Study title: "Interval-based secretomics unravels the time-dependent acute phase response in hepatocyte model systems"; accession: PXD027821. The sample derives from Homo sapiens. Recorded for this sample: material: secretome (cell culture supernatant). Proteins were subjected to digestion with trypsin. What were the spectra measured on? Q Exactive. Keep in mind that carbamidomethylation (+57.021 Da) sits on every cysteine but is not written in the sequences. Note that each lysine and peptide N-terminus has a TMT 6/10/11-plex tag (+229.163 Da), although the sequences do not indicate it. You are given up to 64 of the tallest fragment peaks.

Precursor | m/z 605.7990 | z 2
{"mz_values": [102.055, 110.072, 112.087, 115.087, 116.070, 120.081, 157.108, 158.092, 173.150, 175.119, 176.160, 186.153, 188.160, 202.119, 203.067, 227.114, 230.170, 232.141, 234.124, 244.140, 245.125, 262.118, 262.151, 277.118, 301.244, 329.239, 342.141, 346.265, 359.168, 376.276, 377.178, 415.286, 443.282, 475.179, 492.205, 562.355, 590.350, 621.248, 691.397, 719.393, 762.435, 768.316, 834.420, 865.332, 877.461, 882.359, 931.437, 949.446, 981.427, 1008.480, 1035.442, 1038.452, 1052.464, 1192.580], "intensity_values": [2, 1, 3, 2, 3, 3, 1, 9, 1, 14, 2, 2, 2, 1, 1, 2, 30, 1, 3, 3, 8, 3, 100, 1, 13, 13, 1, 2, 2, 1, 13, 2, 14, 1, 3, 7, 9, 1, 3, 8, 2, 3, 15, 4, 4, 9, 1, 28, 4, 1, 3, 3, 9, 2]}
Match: VNFEDDSR, probability 99%
PTMs: only the fixed ones
Chemical formula: C48[13C]4H80N13[15N]O19
Theoretical neutral mass: 1209.5829 Da
Explained intensity: 87%
Backbone bonds with an ion: 7 of 7
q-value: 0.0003
Protein: Protein transport protein Sec31A (SEC31A, O94979)
Protein positions: 479-486
Observed mass: 1209.583 Da
Explained peaks: 102.055: imm. E, 112.087: imm. R-NH3, 120.081: imm. F, 157.108: y1-H2O, 158.092: y1-NH3, 175.119: y1, 203.067: int. DS, 230.170: whole tag, 234.124: int. NF-CO, 244.140: y2-H2O, 245.125: y2-NH3, 262.118: int. NF, 262.151: y2, 277.118: int. FE, 301.244: a1, 329.239: b1, 359.168: y3-H2O, 377.178: y3, 415.286: a2, 443.282: b2, 475.179: y4-NH3, 492.205: y4, 562.355: a3, 590.350: b3, 621.248: y5, 691.397: a4, 719.393: b4, 768.316: y6, 834.420: b5, 865.332: y7-NH3, 882.359: y7, 931.437: b6-H2O, 949.446: b6